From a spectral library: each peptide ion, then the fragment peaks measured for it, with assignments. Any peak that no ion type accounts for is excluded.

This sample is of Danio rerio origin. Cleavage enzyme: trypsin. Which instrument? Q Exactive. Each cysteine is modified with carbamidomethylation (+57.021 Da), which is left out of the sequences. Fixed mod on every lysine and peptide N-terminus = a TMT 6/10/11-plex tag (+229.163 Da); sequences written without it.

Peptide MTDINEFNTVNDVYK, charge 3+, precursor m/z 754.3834
MZ:102.056 h:70 ion:imm E,
MZ:120.081 h:496 ion:imm F,
MZ:230.078 h:55 ion:int. ND,
MZ:230.170 h:591 ion:cleaved tag,
MZ:376.276 h:403 ion:y1,
MZ:539.340 h:626 ion:y2,
MZ:577.287 h:1000 ion:b3,
MZ:638.408 h:195 ion:y3,
MZ:690.372 h:306 ion:b4,
MZ:804.413 h:341 ion:b5,
MZ:867.474 h:322 ion:y5,
MZ:905.463 h:158 ion:a6,
MZ:933.455 h:398 ion:b6
Match probability: 99%